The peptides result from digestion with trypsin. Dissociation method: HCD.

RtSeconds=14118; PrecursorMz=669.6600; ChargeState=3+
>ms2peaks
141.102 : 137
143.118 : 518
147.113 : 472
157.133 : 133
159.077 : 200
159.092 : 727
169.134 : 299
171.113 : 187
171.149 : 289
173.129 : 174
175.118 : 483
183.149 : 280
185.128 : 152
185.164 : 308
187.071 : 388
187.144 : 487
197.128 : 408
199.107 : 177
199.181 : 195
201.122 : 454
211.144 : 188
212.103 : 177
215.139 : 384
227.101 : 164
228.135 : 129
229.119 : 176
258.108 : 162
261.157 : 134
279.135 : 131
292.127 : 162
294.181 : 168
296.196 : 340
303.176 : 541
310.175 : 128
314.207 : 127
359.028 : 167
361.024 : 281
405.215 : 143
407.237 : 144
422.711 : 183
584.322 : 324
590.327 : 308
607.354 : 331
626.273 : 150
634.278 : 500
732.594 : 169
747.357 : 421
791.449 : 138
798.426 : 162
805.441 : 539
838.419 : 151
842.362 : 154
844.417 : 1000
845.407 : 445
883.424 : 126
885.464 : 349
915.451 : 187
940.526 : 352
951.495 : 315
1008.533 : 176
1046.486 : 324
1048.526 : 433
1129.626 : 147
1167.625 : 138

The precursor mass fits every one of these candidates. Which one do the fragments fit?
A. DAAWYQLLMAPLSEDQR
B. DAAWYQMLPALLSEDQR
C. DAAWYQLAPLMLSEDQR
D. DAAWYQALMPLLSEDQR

Answer: A

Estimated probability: 0.99
Peak annotations:
- 175.118: y1
- 303.176: y2
- 634.278: y5
- 747.357: y6
- 844.417: y7
- 422.711: y7^2
- 915.451: y8
- 1046.486: y9
- 187.071: b2
- 258.108: b3
- 159.077: a2
- 405.215: internal YQL
- 159.092: imm. W